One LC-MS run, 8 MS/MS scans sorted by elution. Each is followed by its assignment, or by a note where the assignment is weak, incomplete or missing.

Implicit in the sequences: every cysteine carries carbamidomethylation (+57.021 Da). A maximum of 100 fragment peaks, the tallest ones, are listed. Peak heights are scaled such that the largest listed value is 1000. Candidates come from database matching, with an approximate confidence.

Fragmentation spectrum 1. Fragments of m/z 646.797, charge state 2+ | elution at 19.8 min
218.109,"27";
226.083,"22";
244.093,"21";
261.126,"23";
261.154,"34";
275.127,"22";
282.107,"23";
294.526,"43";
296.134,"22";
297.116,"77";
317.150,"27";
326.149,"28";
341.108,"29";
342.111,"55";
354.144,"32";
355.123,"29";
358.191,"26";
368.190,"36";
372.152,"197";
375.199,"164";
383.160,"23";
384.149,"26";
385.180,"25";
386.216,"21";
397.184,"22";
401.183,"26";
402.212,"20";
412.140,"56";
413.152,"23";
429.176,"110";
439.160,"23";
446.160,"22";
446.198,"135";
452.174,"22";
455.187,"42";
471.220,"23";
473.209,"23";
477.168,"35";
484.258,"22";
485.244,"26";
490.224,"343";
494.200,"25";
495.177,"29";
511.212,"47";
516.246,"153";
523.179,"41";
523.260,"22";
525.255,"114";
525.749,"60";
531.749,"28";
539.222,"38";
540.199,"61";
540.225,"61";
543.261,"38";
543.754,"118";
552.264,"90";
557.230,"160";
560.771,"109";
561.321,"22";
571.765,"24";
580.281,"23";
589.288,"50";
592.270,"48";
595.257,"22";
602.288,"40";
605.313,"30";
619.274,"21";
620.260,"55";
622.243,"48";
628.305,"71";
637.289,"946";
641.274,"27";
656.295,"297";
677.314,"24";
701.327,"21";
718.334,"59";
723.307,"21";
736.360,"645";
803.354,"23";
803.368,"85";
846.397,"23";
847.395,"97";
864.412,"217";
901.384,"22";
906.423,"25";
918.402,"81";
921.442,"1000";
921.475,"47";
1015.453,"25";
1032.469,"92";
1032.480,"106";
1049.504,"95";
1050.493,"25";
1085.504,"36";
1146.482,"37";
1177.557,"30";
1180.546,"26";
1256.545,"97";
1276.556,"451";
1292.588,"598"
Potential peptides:
1. N[Deamidated]GAQGQVFDGGNK, 0.99
Assignments: 226.083 = b3-H2O; 244.093 = b3; 261.154 = y2; 354.144 = b4-H2O; 355.123 = b4-NH3; 372.152 = b4; 375.199 = y4; 385.180 = internal-AQGQ; 412.140 = b5-NH3; 429.176 = b5; 490.224 = y5; 516.246 = y10-H2O++; 525.255 = y10++; 539.222 = b6-H2O; 540.199 = b6-NH3; 552.264 = y11-NH3++; 557.230 = b6; 560.771 = y11++; 580.281 = y12-H2O++; 589.288 = y12++; 619.274 = y6-H2O; 620.260 = y6-NH3; 628.305 = a7; 637.289 = y6; 656.295 = b7; 736.360 = y7; 803.368 = b8; 846.397 = y8-H2O; 847.395 = y8-NH3; 864.412 = y8; 918.402 = b9; 921.442 = y9; 1032.469 = y10-NH3; 1049.504 = y10; 1146.482 = b12; 1177.557 = y12; 1292.588 = p

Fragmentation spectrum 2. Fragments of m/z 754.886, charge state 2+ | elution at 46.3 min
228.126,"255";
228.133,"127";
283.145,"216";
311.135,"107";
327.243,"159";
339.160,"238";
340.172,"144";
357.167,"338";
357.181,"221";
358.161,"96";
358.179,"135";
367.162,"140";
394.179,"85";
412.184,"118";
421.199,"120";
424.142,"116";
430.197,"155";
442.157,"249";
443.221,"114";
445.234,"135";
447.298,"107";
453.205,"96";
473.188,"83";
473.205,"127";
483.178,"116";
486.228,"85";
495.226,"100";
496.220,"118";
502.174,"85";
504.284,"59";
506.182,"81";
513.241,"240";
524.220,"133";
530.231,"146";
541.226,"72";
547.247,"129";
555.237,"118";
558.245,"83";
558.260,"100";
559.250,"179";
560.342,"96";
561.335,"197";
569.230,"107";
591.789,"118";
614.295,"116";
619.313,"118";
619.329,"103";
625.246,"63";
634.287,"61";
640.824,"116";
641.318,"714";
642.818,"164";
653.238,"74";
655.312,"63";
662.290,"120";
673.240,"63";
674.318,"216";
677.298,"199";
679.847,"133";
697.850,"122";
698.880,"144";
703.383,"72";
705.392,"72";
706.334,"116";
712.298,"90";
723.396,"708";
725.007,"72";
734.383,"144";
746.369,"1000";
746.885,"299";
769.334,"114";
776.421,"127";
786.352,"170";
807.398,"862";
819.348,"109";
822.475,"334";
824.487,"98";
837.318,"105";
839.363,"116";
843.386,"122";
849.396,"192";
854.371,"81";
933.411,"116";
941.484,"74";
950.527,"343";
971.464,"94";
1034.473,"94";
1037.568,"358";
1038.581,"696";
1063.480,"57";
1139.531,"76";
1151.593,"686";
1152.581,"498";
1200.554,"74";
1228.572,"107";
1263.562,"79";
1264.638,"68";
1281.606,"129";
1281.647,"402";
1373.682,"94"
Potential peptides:
1. NLEN[Deamidated]SQVYNVVTK, 0.98
Assignments: 228.133 = b2; 339.160 = b3-H2O; 357.181 = b3; 358.161 = internal-LEN[Deamidated]; 541.226 = b5-H2O; 560.342 = y5; 641.318 = y11++; 697.850 = y12++; 705.392 = y6-H2O; 723.396 = y6; 746.369 = p-NH3++; 769.334 = b7-NH3; 786.352 = b7; 822.475 = y7; 950.527 = y8; 1037.568 = y9; 1063.480 = b9; 1152.581 = y10; 1281.647 = y11

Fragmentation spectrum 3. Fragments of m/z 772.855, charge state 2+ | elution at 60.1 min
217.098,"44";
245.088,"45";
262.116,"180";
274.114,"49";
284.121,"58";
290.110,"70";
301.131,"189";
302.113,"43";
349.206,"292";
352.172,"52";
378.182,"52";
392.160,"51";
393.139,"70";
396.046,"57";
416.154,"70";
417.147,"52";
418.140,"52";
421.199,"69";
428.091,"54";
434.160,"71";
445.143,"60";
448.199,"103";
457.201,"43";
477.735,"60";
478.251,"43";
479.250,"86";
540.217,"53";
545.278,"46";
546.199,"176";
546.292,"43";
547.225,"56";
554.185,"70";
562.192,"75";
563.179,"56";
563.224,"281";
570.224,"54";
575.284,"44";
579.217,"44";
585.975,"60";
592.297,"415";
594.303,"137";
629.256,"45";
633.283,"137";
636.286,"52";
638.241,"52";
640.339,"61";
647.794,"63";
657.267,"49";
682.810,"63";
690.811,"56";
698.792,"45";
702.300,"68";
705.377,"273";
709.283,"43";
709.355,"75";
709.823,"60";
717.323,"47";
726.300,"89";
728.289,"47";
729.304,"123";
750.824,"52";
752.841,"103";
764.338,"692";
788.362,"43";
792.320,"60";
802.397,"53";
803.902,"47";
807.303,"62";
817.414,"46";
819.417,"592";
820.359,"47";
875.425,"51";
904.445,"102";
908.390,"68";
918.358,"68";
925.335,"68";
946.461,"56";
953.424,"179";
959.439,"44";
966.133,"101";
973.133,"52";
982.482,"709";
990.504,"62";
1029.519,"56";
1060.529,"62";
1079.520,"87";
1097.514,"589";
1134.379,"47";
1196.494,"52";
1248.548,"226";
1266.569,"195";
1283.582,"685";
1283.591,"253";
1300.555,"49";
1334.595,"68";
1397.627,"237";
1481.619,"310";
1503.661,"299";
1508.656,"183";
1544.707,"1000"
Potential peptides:
1. FNWDYNINETTK, 0.99
Assignments: 245.088 = b2-NH3; 262.116 = b2; 301.131 = internal-NW; 302.113 = internal-WD; 349.206 = y3; 393.139 = internal-DYN; 416.154 = internal-NWD; 448.199 = b3; 478.251 = y4; 546.199 = b4-NH3; 563.224 = b4; 579.217 = internal-NWDY; 592.297 = y5; 633.283 = y10-H2O++; 690.811 = y11-NH3++; 705.377 = y6; 726.300 = b5; 764.338 = p-NH3++; 802.397 = y7-NH3; 819.417 = y7; 953.424 = b7; 982.482 = y8; 1079.520 = y9-H2O; 1097.514 = y9; 1196.494 = b9; 1266.569 = y10-NH3; 1283.591 = y10; 1397.627 = y11; 1544.707 = p

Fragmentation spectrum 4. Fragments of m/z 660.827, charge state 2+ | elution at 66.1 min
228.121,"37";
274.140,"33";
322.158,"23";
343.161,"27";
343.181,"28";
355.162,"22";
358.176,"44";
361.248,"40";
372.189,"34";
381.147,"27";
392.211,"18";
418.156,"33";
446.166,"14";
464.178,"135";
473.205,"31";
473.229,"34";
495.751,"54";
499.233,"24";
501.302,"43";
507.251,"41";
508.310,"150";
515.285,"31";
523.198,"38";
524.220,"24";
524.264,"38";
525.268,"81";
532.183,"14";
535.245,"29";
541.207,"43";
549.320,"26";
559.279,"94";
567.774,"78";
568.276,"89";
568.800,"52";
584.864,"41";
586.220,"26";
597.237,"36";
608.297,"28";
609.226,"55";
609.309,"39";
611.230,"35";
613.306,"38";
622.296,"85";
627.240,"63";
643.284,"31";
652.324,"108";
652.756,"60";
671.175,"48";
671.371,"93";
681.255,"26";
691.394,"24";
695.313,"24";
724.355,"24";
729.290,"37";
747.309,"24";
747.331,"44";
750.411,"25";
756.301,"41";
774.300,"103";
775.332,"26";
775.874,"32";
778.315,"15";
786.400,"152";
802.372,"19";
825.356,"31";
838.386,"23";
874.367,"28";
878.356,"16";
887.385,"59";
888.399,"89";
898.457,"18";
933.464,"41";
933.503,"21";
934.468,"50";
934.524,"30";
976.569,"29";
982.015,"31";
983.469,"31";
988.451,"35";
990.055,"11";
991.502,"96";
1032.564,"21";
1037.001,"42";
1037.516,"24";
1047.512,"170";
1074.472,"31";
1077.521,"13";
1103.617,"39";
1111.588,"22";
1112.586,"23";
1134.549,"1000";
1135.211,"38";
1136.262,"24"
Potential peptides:
1. SVSGGFDYFITK, 0.99
Assignments: 274.140 = b3; 361.248 = y3; 495.751 = y8++; 507.251 = a6; 508.310 = y4; 524.264 = y9++; 525.268 = internal-YFIT; 535.245 = b6; 567.774 = y10++; 568.276 = y10++ iso1; 608.297 = y11-H2O++; 652.324 = p-NH3++; 671.371 = y5; 786.400 = y6; 933.464 = y7; 1047.512 = y9; 1134.549 = y10

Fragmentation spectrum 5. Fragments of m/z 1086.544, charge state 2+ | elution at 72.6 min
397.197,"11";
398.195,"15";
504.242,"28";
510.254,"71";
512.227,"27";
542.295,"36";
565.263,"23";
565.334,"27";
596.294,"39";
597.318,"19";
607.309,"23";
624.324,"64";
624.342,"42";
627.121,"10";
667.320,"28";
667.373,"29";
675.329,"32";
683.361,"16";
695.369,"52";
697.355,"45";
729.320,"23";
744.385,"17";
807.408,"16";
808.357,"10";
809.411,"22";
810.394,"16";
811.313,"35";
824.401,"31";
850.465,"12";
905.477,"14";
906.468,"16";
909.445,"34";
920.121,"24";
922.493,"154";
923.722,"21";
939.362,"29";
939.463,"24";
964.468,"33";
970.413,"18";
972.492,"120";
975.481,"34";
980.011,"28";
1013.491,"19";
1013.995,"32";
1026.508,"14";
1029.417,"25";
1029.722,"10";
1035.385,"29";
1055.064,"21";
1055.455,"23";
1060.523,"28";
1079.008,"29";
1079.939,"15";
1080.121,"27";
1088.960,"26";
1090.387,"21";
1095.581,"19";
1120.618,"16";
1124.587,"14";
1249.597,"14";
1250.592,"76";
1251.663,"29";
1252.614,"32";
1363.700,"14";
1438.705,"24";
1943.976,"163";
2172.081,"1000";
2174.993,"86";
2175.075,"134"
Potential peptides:
1. NLPGEIAQVPVDEQETYLR at M+1, 0.75
Assignments: 607.309 = b6-NH3; 624.342 = b6; 667.373 = a7; 695.369 = b7; 809.411 = y6; 905.477 = b9-NH3; 922.493 = b9; 972.492 = y17++; 1249.597 = y10; 1250.592 = y10 iso1; 1943.976 = y17

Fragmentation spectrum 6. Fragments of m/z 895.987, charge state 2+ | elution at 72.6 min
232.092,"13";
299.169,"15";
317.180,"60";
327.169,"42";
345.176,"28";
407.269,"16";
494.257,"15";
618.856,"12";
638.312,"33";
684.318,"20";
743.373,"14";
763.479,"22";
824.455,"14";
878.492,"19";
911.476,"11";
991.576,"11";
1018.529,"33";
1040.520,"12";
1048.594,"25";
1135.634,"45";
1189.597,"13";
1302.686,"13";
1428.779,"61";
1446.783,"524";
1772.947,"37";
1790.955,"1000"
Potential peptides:
1. SGSIPDVSGLDKVEFLK, 0.99
Assignments: 232.092 = b3; 317.180 = a4; 327.169 = b4-H2O; 345.176 = b4; 407.269 = y3; 638.312 = b7-H2O; 763.479 = y6; 878.492 = y7; 991.576 = y8; 1048.594 = y9; 1135.634 = y10; 1428.779 = y13-H2O; 1446.783 = y13; 1790.955 = p

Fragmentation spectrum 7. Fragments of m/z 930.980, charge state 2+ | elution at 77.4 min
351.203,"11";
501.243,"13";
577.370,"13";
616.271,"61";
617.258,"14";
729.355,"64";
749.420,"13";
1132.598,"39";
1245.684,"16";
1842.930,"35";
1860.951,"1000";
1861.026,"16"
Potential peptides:
1. QYNLD[Dehydrated]LPNTAGDILFGK, 0.35
Assignments: 351.203 = y3; 501.243 = b4-H2O; 577.370 = y5; 616.271 = b5; 729.355 = b6; 749.420 = y7; 1132.598 = y11; 1245.684 = y12; 1860.951 = p

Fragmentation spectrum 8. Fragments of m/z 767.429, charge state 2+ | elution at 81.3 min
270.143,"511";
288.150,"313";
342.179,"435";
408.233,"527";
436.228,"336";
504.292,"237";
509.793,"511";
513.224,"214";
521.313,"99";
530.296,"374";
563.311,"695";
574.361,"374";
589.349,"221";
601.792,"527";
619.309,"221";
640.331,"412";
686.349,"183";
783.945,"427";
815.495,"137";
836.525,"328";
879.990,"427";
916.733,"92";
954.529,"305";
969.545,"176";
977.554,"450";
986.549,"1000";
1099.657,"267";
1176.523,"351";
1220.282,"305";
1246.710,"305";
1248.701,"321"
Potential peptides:
1. SSIFINGILDN[Deamidated]LVK, 0.65
2. SSIFIN[Deamidated]GILDNLVK, 0.05
Assignments (first sequence): 270.143 = b3-H2O; 288.150 = b3; 530.296 = b5-H2O; 815.495 = y7; 986.549 = y9; 1099.657 = y10; 1246.710 = y11

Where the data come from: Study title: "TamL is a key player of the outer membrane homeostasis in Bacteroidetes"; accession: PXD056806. Sampled organism(s): Flavobacterium johnsoniae. The sample: medium: CYE medium. Digested with trypsin. Mass spectrometer: timsTOF Pro.